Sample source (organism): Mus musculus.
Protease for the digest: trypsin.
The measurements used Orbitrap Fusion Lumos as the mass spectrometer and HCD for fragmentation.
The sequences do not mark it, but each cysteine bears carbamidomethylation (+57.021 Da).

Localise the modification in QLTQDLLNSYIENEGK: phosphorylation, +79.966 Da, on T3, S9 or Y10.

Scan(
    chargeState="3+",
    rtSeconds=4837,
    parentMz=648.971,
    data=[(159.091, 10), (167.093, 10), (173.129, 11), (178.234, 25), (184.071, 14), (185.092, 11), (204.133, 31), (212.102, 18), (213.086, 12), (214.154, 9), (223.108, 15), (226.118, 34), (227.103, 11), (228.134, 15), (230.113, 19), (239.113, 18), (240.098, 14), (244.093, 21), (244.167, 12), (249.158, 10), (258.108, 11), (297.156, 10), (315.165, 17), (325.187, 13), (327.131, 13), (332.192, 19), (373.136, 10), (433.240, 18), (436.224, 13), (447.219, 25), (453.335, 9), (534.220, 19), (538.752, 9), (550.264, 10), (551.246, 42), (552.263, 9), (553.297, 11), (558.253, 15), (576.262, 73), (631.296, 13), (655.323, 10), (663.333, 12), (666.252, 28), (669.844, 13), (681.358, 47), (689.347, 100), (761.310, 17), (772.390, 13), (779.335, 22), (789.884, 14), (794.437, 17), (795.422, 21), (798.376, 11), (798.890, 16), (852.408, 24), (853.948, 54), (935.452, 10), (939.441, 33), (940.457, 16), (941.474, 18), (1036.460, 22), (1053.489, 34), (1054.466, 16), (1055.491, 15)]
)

The residue carrying it is T3: QLT(+79.97)QDLLNSYIENEGK. Agreement with b5+ at 666.252, y8+ at 939.441 and y9+ at 1053.489 is found for T3 but not for S9. The evidence from b5+ at 666.252, y8+ at 939.441 and y9+ at 1053.489 fits T3 and not Y10.

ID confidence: firm
Fragment ions:
204.133: y2+
167.093: y3++
447.219: y4+
576.262: y5+
689.347: y6+
852.408: y7+
939.441: y8+
1053.489: y9+
666.252: b5+
779.335: b6+
315.165: y3-H2O+
558.253: y5-H2O+
1036.460: y9-NH3+
325.187: b3-H3PO4+
681.358: b6-H3PO4+
794.437: b7-H3PO4+
214.154: a2+
228.134: int. LN
244.093: int. QD
373.136: int. ENE